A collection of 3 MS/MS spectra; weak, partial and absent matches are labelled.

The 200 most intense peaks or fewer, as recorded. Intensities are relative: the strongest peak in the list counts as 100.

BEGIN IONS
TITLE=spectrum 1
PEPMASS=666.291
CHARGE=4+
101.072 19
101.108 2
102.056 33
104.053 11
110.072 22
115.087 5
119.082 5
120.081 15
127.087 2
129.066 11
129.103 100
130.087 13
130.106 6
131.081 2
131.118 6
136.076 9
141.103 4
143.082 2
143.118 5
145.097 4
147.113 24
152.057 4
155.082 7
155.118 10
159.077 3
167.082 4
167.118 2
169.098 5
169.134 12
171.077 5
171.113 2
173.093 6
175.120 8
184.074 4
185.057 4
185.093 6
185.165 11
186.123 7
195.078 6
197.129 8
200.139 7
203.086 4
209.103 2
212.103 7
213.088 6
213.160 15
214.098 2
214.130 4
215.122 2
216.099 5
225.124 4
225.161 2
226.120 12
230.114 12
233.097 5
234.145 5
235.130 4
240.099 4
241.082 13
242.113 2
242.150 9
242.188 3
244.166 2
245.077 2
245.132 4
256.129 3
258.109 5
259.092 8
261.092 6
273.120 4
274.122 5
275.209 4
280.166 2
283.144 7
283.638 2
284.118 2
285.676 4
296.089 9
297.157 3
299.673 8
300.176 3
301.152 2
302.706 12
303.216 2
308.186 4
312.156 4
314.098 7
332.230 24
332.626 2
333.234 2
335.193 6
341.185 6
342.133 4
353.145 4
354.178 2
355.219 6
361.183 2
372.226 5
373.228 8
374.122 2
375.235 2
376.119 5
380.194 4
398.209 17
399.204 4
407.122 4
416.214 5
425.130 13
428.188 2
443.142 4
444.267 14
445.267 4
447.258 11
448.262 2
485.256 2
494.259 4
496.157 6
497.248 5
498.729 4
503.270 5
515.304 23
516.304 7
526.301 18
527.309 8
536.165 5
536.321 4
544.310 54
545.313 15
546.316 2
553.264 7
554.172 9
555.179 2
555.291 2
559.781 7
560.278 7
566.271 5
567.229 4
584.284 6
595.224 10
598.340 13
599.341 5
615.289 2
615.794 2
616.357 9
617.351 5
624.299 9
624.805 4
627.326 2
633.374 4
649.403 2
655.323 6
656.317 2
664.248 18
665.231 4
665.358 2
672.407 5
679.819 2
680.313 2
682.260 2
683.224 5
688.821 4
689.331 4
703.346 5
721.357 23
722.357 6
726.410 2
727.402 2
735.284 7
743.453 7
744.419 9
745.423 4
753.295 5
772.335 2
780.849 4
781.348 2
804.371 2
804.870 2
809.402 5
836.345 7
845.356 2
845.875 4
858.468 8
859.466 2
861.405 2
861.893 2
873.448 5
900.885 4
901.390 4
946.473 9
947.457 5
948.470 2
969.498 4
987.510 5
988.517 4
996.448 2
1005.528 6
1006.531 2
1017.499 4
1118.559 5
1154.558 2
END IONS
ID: RGS(+79.97)DVSATSNGDSGHHAPQPASMTSK (0.90)
Explained intensity: 27% | Observed mass: 2661.135 Da
Interpreted peaks: 101.07 = imm(Q), 101.11 = imm(K), 104.05 = imm(M), 110.07 = imm(H), 129.10 = y1-H2O, 130.09 = y1-NH3, 130.11 = y1-H2O isotope, 147.11 = y1, 214.13 = b2, 234.15 = y2, 256.13 = int(PAS), 297.16 = int(APQ), 332.63 = b6-H2O 2+, 335.19 = y3, 361.18 = y7 2+, 496.16 = b4, 497.25 = b5-H3PO4, 553.26 = y5, 567.23 = a5, 584.28 = b6-H3PO4, 595.22 = b5, 624.30 = y6, 655.32 = b7-H3PO4, 664.25 = b6-H2O, 682.26 = b6, 703.35 = y7-H2O, 721.36 = y7, 722.36 = y7 isotope, 735.28 = b7-H2O, 753.30 = b7, 804.37 = y16 2+, 804.87 = y16 2+ isotope, 946.47 = y9, 1017.50 = y10, 1154.56 = y11

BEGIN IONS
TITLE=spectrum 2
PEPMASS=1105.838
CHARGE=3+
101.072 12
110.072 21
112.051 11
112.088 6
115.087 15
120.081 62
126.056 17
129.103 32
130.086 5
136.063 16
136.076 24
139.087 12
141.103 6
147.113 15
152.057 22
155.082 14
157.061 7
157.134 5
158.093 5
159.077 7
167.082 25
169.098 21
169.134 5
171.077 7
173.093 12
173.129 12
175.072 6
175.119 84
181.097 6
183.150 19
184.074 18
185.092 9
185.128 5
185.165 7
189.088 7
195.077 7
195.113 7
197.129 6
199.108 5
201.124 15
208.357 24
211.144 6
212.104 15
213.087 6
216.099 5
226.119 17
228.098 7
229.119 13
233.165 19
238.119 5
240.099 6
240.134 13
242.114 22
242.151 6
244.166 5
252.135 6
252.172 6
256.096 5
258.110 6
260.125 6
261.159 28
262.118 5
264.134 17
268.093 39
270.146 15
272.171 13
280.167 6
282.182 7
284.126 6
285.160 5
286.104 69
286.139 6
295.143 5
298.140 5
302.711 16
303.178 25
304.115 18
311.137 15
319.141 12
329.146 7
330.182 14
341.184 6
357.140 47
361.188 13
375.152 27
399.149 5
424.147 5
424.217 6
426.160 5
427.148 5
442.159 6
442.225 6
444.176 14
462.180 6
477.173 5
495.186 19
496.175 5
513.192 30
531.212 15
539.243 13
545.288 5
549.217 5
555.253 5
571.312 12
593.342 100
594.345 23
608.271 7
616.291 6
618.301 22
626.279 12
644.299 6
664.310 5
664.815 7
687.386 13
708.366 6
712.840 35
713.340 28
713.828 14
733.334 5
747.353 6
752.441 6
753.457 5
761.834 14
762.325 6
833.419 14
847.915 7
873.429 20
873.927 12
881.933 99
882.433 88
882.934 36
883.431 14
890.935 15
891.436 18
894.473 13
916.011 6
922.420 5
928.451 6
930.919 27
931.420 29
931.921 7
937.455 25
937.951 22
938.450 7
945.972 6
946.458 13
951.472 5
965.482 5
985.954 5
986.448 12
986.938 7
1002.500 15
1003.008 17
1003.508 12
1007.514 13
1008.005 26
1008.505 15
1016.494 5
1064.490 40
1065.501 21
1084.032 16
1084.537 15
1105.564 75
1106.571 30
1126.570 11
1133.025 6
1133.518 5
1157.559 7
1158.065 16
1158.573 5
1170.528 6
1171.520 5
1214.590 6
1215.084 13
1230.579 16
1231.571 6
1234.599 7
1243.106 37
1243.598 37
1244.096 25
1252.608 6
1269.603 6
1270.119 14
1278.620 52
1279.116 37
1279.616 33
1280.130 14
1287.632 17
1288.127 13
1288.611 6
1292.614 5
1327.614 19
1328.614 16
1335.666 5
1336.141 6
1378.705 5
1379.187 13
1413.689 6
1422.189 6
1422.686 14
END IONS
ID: DSTASSIAGNFYLQPGGARES(+79.97)TMSVDSFAIR (0.75); alternatively DSTASSIAGNFYLQPGGAREST(+79.97)MSVDSFAIR (0.10)
Observed mass: 3314.492 Da
Interpreted peaks under the best match: 101.07 = imm(Q), 112.09 = imm(R-NH3), 120.08 = imm(F), 136.08 = imm(Y), 155.08 = int(PG), 157.13 = int(IA-CO), 158.09 = y1-NH3, 159.08 = int(AS), 171.08 = int(ST-H2O), 173.09 = int(TA), 173.13 = int(SI-CO), 175.07 = a2, 175.12 = y1, 185.13 = int(IA), 189.09 = int(ST), 201.12 = int(SI), 212.10 = int(PGG), 226.12 = int(QP), 242.11 = int(STA-H2O), 242.15 = int(LQ), 260.13 = int(STA), 262.12 = int(NF), 286.10 = b3-H2O, 304.12 = b3, 311.14 = int(FY), 319.14 = int(GNF), 357.14 = b4-H2O, 375.15 = b4, 444.18 = b5-H2O, 462.18 = b5, 531.21 = b6-H2O, 549.22 = b6, 593.34 = y5, 594.35 = y5 isotope, 644.30 = b7-H2O, 708.37 = y6, 733.33 = b8, 833.42 = y16-H3PO4 2+, 881.93 = y17-H3PO4 2+, 882.43 = y17-H3PO4 2+ isotope, 882.93 = y17-H3PO4 2+ 2nd isotope, 883.43 = y17-H3PO4 2+ 3rd isotope, 894.47 = y8, 922.42 = y17-NH3 2+, 930.92 = y17 2+, 931.42 = y17 2+ isotope, 931.92 = y17 2+ 2nd isotope, 945.97 = y18-H3PO4 2+, 985.95 = y18-H2O 2+, 986.45 = y18-NH3 2+, 1002.50 = y19-H3PO4 2+, 1003.01 = y19-H3PO4 2+ isotope, 1003.51 = y19-H3PO4 2+ 2nd isotope, 1007.51 = y9-H2O, 1084.03 = y20-H3PO4 2+, 1084.54 = y20-H3PO4 2+ isotope, 1126.57 = y10, 1133.03 = y20 2+, 1133.52 = y20 2+ isotope, 1157.56 = y21-H3PO4 2+, 1158.07 = y21-H3PO4 2+ isotope, 1158.57 = y21-H3PO4 2+ 2nd isotope, 1214.59 = y22-H3PO4 2+, 1215.08 = y22-H3PO4 2+ isotope, 1243.11 = y23-H3PO4 2+, 1243.60 = y23-H3PO4 2+ isotope, 1244.10 = y23-H3PO4 2+ 2nd isotope, 1278.62 = y24-H3PO4 2+, 1279.12 = y24-H3PO4 2+ isotope, 1279.62 = y24-H3PO4 2+ 2nd isotope, 1327.61 = b13, 1328.61 = b13 isotope, 1422.19 = y27-H3PO4 2+, 1422.69 = y27-H3PO4 2+ isotope

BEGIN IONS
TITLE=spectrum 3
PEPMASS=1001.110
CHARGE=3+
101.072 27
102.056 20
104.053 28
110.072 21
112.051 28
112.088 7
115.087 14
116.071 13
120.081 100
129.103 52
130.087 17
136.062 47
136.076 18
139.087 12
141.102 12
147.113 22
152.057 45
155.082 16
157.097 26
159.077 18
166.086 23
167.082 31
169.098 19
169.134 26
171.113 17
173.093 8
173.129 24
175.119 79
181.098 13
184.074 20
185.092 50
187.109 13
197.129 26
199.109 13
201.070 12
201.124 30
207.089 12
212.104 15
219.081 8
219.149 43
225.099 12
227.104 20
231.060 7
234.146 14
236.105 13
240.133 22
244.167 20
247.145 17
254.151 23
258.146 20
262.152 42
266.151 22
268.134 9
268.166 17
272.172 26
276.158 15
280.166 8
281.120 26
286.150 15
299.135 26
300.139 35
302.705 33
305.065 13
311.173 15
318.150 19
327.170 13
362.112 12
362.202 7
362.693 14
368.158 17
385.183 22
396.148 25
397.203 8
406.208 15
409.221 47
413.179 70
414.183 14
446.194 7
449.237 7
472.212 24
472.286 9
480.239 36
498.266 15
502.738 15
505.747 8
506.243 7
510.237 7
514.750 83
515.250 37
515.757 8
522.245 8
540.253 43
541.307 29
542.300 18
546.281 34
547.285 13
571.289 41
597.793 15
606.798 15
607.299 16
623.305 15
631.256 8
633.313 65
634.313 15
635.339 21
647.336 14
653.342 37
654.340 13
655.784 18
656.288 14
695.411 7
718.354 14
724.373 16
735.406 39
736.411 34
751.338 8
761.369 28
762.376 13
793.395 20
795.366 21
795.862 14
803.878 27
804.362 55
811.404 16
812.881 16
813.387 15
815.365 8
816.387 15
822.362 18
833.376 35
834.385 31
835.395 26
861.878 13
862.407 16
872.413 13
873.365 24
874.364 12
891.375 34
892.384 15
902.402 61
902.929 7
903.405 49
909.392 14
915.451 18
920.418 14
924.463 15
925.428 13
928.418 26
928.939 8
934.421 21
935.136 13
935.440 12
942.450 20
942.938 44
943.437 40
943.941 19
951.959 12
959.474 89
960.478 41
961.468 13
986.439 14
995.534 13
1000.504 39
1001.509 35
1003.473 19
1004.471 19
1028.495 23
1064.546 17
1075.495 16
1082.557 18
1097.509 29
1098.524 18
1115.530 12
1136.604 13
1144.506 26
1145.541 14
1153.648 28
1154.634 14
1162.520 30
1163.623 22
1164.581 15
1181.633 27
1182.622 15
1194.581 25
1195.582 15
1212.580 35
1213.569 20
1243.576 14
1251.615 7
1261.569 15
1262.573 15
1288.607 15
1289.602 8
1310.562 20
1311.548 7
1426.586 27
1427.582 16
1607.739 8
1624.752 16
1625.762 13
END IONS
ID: ERGNT(+79.97)LASIASVPSNNPSS(+79.97)PTQSHFSR (0.95)
Explained intensity: 39% | Observed mass: 3000.308 Da
Interpreted peaks: 101.07 = imm(Q), 102.06 = a1, 110.07 = imm(H), 112.09 = imm(R-NH3), 120.08 = imm(F), 175.12 = y1, 240.13 = int(ASV-H2O), 258.15 = int(ASV), 262.15 = y2, 286.15 = b2, 299.14 = int(PSN), 327.17 = b6-H3PO4 2+, 362.69 = b7-H3PO4 2+, 406.21 = b8-H3PO4 2+, 409.22 = y3, 413.18 = int(PSNN), 414.18 = int(PSNN) isotope, 446.19 = b8-H2O 2+, 480.24 = y8 2+, 498.27 = b10-H3PO4 2+, 502.74 = b9-H2O 2+, 514.75 = y9-H3PO4 2+, 515.25 = y9-H3PO4 2+ isotope, 540.25 = b5-H3PO4, 546.28 = y4, 547.29 = y4 isotope, 606.80 = y11-H3PO4 2+, 607.30 = y11-H3PO4 2+ isotope, 633.31 = y5, 634.31 = y5 isotope, 653.34 = b6-H3PO4, 654.34 = b6-H3PO4 isotope, 655.78 = y11 2+, 656.29 = y11 2+ isotope, 724.37 = b7-H3PO4, 761.37 = y6, 762.38 = y6 isotope, 811.40 = b8-H3PO4, 812.88 = y15-H3PO4 2+, 813.39 = y15-H3PO4 2+ isotope, 822.36 = b7, 861.88 = y15 2+, 862.41 = y7, 891.38 = b8-H2O, 892.38 = b8-H2O isotope, 902.40 = y16-H2O 2+, 909.39 = b8, 942.45 = y8-NH3, 959.47 = y8, 960.48 = y8 isotope, 995.53 = b10-H3PO4, 1004.47 = b9-H2O, 1028.50 = y9-H3PO4, 1075.50 = b10-H2O, 1082.56 = b11-H3PO4, 1115.53 = y10-H3PO4, 1162.52 = b11-H2O, 1181.63 = b12-H3PO4, 1212.58 = y11-H3PO4, 1310.56 = y11, 1624.75 = y15-H3PO4, 1625.76 = y15-H3PO4 isotope

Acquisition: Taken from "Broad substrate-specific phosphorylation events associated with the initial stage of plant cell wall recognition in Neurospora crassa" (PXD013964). Biological source: Neurospora crassa. Experimental condition: strain: FGSC 2489; genotype: wild type; medium: Vogel's salts, pre-grown on 2% sucrose; treatment: D-xylose; dose: 2 mM; time: 2 minute; extract: IMAC phosphopeptide enrichment. Enzyme: trypsin. Mass spectrometer: Q Exactive.